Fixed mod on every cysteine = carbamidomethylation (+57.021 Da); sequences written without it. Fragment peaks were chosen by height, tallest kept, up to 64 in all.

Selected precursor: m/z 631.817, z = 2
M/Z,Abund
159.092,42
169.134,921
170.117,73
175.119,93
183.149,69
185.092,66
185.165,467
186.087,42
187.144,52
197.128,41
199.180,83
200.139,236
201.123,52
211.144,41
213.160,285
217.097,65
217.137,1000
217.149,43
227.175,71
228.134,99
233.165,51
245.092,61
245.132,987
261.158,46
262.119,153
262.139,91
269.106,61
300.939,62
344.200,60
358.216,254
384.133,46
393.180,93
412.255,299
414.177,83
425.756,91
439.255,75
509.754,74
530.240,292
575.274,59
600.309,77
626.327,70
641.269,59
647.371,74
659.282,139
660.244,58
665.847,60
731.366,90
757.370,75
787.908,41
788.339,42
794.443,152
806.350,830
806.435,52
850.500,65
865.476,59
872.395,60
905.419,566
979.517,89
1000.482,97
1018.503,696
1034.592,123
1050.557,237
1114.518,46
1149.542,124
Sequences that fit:
1. LMLVFEHMDK [high]
Mods: none | Theoretical neutral mass: 1261.6199 Da | Intensity explained: 59% | Bonds covered: 8 of 9 | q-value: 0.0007 | Observed mass: 1261.619 Da | Order not shown by the fragments: D9-K10
Interpreted peaks: 185.165 -> LV-28 internal, 213.160 -> LV internal, 217.137 -> a2, 245.132 -> b2, 262.139 -> y2, 269.106 -> HM internal, 344.200 -> MLV internal, 358.216 -> b3, 384.133 -> HMD internal, 393.180 -> y3, 414.177 -> FEH internal, 509.754 -> y8(2+), 530.240 -> y4, 575.274 -> y9(2+), 641.269 -> y5-18, 659.282 -> y5, 788.339 -> y6-18, 806.350 -> y6, 905.419 -> y7, 1018.503 -> y8, 1149.542 -> y9

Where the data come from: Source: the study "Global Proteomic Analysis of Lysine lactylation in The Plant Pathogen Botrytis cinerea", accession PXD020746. Mycelia grown in YEPD, lysed in urea buffer, TCA/acetone precipitated, trypsin digested, high-pH reverse-phase fractionated, anti-lactyllysine immunoaffinity enriched; nanoLC C18 reversed-phase, Q Exactive Orbitrap data-dependent MS/MS. The enzyme used for digestion was trypsin. Acquisition details: instrument Q Exactive HF, fragmentation HCD.